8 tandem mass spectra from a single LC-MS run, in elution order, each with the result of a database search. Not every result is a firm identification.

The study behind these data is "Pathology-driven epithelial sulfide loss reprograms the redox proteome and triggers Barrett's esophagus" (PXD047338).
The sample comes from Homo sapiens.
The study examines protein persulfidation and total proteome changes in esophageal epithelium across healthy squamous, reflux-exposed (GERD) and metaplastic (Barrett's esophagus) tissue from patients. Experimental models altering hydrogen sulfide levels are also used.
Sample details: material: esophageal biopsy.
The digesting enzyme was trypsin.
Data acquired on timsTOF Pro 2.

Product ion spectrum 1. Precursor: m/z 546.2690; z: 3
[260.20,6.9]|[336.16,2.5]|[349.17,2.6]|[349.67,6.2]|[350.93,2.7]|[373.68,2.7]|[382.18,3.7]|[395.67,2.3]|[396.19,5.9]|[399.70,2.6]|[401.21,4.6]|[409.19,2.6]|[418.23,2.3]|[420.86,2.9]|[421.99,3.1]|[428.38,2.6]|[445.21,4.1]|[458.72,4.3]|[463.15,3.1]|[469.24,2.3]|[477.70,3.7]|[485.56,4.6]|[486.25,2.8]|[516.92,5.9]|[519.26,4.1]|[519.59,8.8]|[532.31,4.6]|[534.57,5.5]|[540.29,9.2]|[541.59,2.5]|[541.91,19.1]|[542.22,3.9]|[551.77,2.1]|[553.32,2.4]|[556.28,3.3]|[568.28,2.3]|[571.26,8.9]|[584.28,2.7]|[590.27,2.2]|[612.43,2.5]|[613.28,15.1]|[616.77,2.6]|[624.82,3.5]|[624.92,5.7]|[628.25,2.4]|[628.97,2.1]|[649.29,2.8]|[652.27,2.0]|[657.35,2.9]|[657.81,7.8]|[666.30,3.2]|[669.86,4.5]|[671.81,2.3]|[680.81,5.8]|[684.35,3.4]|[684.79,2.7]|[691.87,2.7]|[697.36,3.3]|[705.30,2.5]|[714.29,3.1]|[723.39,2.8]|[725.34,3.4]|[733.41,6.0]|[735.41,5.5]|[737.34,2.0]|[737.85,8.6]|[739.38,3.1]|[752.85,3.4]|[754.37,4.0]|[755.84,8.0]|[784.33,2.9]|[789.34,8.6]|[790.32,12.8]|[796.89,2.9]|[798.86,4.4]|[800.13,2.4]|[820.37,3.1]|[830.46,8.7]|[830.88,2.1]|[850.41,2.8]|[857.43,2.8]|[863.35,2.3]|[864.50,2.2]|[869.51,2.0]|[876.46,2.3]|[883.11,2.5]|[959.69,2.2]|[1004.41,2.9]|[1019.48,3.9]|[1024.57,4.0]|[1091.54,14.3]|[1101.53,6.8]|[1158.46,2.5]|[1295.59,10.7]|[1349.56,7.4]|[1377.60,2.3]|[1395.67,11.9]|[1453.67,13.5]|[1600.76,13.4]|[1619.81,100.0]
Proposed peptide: QLM(+15.99)HSGHPSEKEIK
Probability correct: 99%
Theoretical neutral mass: 1635.8039 Da | From protein: Spectrin beta chain, non-erythrocytic 1 (SPTBN1, Q01082) | Location: 914-927 | Protein's organism: Homo sapiens
Interpreted peaks:
| m/z | ion |
|---|---|
| 260.20 | y2 |
| 395.67 | b7-17^2 |
| 556.28 | y10^2 |
| 613.28 | b5 |
| 624.82 | y11^2 |
| 680.81 | b12-17^2 |
| 733.41 | y6 |
| 737.34 | b13-17^2 |
| 789.34 | b7-18 |
| 790.32 | b7-17 |
| 830.46 | y7 |
| 1377.60 | b12 |
| 1395.67 | y12 |

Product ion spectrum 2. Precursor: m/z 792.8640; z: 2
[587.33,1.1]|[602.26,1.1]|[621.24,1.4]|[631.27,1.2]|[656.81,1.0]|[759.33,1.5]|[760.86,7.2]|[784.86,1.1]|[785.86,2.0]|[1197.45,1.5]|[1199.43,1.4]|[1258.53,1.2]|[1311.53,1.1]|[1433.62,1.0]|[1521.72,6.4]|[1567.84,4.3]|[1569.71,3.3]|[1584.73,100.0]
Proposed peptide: M(+15.99)RAEDGENYDIKK
Probability correct: 60%
Could also be: something else [40%]
Interpreted peaks:
| m/z | ion |
|---|---|
| 1197.45 | b10 |
| 1584.73 | prec |

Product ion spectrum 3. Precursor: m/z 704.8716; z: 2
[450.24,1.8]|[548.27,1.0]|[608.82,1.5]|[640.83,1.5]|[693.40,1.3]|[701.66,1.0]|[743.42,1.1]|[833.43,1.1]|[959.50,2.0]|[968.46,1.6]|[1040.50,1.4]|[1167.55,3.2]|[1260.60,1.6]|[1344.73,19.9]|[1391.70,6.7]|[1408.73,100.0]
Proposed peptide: KLQAQM(+15.99)KDFQR
Probability correct: 90%
Theoretical neutral mass: 1407.7293 Da | From protein: Myosin-11 (MYH11, P35749) | Location: 1649-1659 | Protein's organism: Homo sapiens
Interpreted peaks:
| m/z | ion |
|---|---|
| 450.24 | y3 |
| 640.83 | y10^2 |
| 959.50 | b8 |
| 968.46 | y7 |
| 1167.55 | y9 |
| 1408.73 | prec |

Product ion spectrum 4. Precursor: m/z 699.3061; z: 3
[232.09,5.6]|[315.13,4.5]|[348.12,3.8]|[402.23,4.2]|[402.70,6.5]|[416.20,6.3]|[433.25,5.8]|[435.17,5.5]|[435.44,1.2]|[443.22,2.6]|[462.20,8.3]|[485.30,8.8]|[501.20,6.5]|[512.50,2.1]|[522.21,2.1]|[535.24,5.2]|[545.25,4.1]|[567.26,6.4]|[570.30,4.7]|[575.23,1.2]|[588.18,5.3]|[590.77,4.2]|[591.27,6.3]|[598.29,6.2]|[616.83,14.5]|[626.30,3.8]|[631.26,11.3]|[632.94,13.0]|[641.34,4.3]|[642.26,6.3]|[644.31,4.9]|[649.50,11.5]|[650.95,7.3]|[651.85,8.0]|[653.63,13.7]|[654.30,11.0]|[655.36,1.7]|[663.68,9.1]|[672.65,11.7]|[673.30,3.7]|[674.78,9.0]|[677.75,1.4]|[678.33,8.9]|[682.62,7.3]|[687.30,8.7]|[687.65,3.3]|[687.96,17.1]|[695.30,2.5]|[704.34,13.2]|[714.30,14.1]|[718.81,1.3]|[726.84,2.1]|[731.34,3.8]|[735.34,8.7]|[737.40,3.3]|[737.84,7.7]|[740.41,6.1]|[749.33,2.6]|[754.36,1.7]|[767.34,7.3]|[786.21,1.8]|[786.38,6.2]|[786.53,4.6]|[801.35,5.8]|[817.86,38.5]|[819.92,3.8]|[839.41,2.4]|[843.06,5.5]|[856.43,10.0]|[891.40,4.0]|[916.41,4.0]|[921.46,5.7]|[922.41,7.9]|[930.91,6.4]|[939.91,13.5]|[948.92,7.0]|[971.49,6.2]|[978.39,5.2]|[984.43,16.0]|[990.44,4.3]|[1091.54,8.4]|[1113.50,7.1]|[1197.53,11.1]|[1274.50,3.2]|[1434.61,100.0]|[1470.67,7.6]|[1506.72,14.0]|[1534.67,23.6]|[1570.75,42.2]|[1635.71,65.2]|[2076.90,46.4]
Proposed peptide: EANFTVSSM(+15.99)HGDM(+15.99)PQKER
Probability correct: 90%
Theoretical neutral mass: 2094.9099 Da | From protein: Eukaryotic initiation factor 4A-III (EIF4A3, P38919) | Location: 299-316 | Protein's organism: Homo sapiens
Interpreted peaks:
| m/z | ion |
|---|---|
| 315.13 | b3 |
| 462.20 | b4 |
| 731.34 | b7-18 |
| 735.34 | y13-64^2 |
| 740.41 | y6-64 |
| 767.34 | y13^2 |
| 817.86 | y14^2 |
| 891.40 | y15^2 |
| 939.91 | y16-17^2 |
| 1113.50 | y9 |
| 1274.50 | b12-18 |
| 1434.61 | y12 |

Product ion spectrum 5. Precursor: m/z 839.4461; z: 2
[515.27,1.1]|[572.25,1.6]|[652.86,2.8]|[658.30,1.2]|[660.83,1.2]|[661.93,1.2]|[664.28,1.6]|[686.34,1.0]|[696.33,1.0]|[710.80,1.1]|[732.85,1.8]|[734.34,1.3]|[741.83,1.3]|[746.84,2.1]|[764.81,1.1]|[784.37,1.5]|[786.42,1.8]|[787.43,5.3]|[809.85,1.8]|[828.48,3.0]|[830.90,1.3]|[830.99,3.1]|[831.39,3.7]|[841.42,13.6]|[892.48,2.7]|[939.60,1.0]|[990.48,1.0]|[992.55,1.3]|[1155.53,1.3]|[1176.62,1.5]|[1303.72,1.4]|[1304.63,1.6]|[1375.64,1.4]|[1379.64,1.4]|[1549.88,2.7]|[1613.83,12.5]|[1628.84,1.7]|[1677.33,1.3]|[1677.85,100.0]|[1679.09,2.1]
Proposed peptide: AGM(+15.99)VPSKVPTSM(+15.99)VLTK
Probability correct: 60%
Could also be: something else [40%]
Interpreted peaks:
| m/z | ion |
|---|---|
| 786.42 | b8 |
| 892.48 | y8 |
| 1303.72 | y12 |

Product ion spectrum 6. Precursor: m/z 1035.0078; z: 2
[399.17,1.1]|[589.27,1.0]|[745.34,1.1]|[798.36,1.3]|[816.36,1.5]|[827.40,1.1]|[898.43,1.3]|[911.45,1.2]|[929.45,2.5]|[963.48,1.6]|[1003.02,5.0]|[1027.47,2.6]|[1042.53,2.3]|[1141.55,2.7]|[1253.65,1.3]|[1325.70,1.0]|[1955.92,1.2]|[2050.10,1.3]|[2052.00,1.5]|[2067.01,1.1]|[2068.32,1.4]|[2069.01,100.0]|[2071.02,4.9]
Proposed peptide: LSEEASQALIEAYVDM(+15.99)RK
Probability correct: 90%
Theoretical neutral mass: 2068.0147 Da | From protein: DNA replication licensing factor MCM4 (MCM4, P33991) | Location: 702-719 | Protein's organism: Homo sapiens
Interpreted peaks:
| m/z | ion |
|---|---|
| 745.34 | b7 |
| 798.36 | b8-18 |
| 816.36 | b8 |
| 827.40 | y6 |
| 898.43 | y7 |
| 911.45 | b9-18 |
| 929.45 | b9 |
| 963.48 | y8-64 |
| 1027.47 | y8 |
| 1042.53 | b10 |
| 1253.65 | y10 |
| 1955.92 | y17 |
| 2069.01 | prec |

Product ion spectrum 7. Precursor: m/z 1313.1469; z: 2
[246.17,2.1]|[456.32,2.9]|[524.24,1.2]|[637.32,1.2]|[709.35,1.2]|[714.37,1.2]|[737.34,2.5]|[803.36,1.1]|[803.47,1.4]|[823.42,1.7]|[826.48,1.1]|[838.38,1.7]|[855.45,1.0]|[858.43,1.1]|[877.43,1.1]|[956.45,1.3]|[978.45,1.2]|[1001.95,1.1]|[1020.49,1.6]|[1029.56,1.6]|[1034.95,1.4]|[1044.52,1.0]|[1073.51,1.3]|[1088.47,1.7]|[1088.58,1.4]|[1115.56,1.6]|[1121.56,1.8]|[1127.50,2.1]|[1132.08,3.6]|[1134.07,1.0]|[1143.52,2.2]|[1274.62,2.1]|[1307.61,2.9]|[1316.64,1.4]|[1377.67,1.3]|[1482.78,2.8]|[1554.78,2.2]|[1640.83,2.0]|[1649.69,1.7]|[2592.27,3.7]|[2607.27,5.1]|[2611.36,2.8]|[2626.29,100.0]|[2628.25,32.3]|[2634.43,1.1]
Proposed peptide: FSEPLYTFSAPEDLPEGSEIGIVK
Probability correct: 60%
Could also be: something else [40%]
Interpreted peaks:
| m/z | ion |
|---|---|
| 737.34 | b6 |
| 1143.52 | b10 |
| 1482.78 | y14 |
| 1640.83 | y16 |

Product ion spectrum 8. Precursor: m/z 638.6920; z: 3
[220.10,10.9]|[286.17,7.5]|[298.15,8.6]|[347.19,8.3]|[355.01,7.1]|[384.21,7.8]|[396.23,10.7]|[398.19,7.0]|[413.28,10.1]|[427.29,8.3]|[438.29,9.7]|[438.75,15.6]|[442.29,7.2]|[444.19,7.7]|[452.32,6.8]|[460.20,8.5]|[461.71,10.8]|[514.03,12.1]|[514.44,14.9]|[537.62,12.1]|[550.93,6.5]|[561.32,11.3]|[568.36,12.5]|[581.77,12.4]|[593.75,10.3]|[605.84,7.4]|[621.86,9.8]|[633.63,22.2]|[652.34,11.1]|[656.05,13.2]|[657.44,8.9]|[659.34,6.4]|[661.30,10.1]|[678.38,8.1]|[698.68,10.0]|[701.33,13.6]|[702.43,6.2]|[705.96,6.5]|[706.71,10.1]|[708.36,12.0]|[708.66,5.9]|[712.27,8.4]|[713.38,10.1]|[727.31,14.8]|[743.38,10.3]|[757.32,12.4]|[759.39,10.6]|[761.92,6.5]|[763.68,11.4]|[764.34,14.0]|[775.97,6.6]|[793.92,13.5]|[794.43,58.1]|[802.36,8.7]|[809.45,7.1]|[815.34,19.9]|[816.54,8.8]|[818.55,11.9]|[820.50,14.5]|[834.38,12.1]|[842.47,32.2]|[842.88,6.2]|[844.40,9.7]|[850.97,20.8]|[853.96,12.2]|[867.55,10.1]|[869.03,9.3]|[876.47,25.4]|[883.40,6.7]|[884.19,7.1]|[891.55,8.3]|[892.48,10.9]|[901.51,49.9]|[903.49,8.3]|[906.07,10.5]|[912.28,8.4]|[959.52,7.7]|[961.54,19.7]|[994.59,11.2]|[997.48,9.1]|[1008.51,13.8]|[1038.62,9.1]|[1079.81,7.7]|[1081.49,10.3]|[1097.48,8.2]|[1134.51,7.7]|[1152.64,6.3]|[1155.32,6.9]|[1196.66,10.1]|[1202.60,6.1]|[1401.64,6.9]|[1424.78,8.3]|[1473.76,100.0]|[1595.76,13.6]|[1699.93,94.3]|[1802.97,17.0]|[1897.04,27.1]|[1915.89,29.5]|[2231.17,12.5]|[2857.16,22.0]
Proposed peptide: LTLLSLLHM(+15.99)PFTIAAEK
Probability correct: 90%
Theoretical neutral mass: 1913.0696 Da | From protein: Antigen peptide transporter 2 (TAP2, Q03519) | Location: 292-308 | Protein's organism: Homo sapiens
Interpreted peaks:
| m/z | ion |
|---|---|
| 347.19 | y3 |
| 761.92 | y14-64^2 |
| 793.92 | y14^2 |
| 876.47 | y8 |
| 891.55 | b8 |
| 892.48 | y16-17^2 |
| 959.52 | y9-64 |
| 1473.76 | y13 |
| 1699.93 | y15 |